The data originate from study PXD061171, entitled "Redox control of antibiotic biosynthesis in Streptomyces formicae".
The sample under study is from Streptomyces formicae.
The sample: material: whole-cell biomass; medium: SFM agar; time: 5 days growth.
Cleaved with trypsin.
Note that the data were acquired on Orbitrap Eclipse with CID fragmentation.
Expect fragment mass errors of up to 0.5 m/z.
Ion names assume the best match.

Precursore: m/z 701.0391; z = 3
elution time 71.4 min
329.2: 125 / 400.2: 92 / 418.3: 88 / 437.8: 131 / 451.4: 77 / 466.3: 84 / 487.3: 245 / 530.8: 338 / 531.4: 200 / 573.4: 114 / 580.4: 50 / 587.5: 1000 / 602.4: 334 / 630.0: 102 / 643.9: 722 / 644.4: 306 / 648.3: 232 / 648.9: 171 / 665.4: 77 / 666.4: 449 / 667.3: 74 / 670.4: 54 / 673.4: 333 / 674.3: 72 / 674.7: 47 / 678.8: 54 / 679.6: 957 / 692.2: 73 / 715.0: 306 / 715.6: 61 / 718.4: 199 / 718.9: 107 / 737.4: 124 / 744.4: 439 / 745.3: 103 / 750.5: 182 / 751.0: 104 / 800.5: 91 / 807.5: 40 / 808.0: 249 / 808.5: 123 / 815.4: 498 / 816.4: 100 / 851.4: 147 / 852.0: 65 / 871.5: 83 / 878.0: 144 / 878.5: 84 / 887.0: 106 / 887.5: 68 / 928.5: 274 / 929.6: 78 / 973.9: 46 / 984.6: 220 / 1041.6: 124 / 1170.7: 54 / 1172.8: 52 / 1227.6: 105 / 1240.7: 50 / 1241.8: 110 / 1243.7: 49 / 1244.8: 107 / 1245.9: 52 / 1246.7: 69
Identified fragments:
* 329.2 = y3
* 400.2 = y4
* 487.3 = y5
* 602.4 = y6
* 673.4 = y7
* 744.4 = y8
* 815.4 = y9
* 928.5 = y10
* 1041.6 = y11
* 1170.7 = y12
* 1227.6 = y13
* 718.4 = y15^2+
* 666.4 = b3
* 737.4 = b4
* 437.8 = b5^2+
* 466.3 = b6^2+
* 530.8 = b7^2+
* 587.5 = b8^2+
* 643.9 = b9^2+
* 679.6 = b10^2+
* 715.0 = b11^2+
* 750.5 = b12^2+
* 808.0 = b13^2+
* 851.4 = b14^2+
* 887.0 = b15^2+
* 648.3 = b3-H2O
* 670.4 = b10-H2O^2+
* 878.0 = b15-H2O^2+
* 667.3 = b3 M+1
* 674.3 = y7 M+1
* 745.3 = y8 M+1
* 816.4 = y9 M+1
* 929.6 = y10 M+1
Call: [TMTpro]-FVDAHGELLAAADSAPGR
Certainty: confident
Calculated mass: 2100.0925 Da | Mass error: +1.4 ppm | Intensity explained: 74% | Bonds covered: 13 of 17 | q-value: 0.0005 | Source protein: PNPLA domain-containing protein (KY5_6746c, A0A291QJW7) | Protein positions: 289-306 | Taxon: Streptomyces formicae | Neutral mass: 2100.095 Da | Order taken from the database: F1-D3, P16-R18